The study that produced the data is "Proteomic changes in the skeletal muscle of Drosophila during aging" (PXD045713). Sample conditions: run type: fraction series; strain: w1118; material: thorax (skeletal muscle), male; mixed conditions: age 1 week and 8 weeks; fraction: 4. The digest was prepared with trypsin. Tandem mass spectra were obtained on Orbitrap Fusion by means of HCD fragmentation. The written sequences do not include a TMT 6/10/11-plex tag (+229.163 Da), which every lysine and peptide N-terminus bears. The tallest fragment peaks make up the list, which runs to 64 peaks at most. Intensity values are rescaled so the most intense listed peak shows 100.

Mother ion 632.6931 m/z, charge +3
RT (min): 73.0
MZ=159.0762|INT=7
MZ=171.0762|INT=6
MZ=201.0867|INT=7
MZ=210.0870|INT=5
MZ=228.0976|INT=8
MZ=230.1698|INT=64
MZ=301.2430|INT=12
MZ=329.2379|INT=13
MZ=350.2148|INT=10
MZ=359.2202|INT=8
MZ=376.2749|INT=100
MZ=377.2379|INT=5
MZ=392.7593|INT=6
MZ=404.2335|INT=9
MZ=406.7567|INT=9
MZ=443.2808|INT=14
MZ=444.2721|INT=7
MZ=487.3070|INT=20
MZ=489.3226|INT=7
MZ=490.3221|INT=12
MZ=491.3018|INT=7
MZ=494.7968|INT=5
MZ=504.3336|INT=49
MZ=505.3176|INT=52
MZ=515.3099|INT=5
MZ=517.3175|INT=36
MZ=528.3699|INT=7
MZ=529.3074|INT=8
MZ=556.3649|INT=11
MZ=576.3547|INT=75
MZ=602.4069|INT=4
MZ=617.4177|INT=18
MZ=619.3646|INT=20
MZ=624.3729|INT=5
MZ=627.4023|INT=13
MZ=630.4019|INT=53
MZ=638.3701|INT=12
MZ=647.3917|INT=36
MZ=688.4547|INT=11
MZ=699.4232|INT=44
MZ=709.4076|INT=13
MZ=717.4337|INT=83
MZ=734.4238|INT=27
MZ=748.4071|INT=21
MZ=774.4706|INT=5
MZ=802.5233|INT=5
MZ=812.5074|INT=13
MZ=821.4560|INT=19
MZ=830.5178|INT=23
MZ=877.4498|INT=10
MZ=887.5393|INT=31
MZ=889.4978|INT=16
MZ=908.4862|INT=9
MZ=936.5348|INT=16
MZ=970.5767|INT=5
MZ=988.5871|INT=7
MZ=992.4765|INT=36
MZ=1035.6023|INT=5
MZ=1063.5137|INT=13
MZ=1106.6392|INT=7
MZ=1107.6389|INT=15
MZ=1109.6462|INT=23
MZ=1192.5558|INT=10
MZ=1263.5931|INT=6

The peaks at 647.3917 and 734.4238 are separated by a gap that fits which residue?
Peak-to-peak difference 87.0321; matches serine (S), residue mass 87.0320.

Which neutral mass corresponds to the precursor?
1895.057 Da, calculated as (m/z − 1.00728) × 3.

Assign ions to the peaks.
159.08: internal GT, 201.09: internal AE, 230.17: tag ion, 376.27: y1, 404.23: b2, 487.31: y2-H2O, 489.32: a3, 505.32: y2, 517.32: b3, 576.35: y3, 602.41: a4, 630.40: b4, 647.39: y4, 699.42: b5-H2O, 717.43: b5, 734.42: y5, 802.52: a6, 812.51: b6-H2O, 821.46: y6, 830.52: b6, 887.54: b7, 908.49: y7, 970.58: b8-H2O, 988.59: b8

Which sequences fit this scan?
SSLLSLGTSSSAAEK (firm)

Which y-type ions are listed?
y1, y2, y3, y4, y5, y6 and y7.

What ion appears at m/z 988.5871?
m/z 988.5871 corresponds to b8, i.e. the first 8 residues (SSLLSLGT), charge 1+.

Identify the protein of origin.
Uncharacterized protein, isoform D (Dmel\CG18304, M9PCE3), residues 819 to 833.